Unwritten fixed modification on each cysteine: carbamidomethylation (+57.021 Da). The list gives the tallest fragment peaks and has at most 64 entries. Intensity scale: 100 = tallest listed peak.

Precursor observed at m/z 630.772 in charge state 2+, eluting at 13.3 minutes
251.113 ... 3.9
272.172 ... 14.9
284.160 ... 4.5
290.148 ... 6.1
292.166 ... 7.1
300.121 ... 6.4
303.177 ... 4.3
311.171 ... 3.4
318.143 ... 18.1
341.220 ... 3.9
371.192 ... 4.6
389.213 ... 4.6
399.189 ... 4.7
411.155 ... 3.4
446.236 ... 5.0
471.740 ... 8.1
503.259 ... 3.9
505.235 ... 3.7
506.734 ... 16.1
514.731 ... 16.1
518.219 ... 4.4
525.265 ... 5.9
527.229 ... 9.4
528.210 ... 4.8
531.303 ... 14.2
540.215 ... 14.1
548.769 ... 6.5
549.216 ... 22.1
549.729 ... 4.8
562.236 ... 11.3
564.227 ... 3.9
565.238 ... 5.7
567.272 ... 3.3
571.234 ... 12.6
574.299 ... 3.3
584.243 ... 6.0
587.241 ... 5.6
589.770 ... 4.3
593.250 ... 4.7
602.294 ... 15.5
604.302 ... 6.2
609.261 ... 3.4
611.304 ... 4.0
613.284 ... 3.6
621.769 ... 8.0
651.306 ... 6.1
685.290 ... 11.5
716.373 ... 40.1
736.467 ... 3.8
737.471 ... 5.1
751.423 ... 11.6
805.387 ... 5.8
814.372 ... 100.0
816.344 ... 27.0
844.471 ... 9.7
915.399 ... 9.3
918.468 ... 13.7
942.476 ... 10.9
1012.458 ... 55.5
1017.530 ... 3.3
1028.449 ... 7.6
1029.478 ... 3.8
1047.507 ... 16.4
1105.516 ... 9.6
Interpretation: M[Oxidation]TPVMCGSAYK (confidence 99%)
Modifications: oxidation on M1 | Elemental formula: C52H85N13O17S3 | Calculated monoisotopic mass: 1259.5349 Da
Assignments:
- y9, 1012.458
- y7, 816.344
- a3, 318.143
- y9^2, 506.734
- y6, 685.290
- y8, 915.399
- prec-H2O^2, 621.769
- y2-H2O, 292.166
- y5, 525.265

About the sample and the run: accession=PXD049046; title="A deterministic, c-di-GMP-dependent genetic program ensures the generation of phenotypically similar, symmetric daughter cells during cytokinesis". Sample organism: Myxococcus xanthus. Recorded for this sample: material: cells; treatment: biotin 100 µM and cephalexin 35 µg/ml; time: 4 h; medium: 1% CTT liquid medium; extract: streptavidin enrichment of biotinylated proteins, on-bead tryptic digest. enzyme=trypsin. Measured on Orbitrap Exploris 480 (HCD).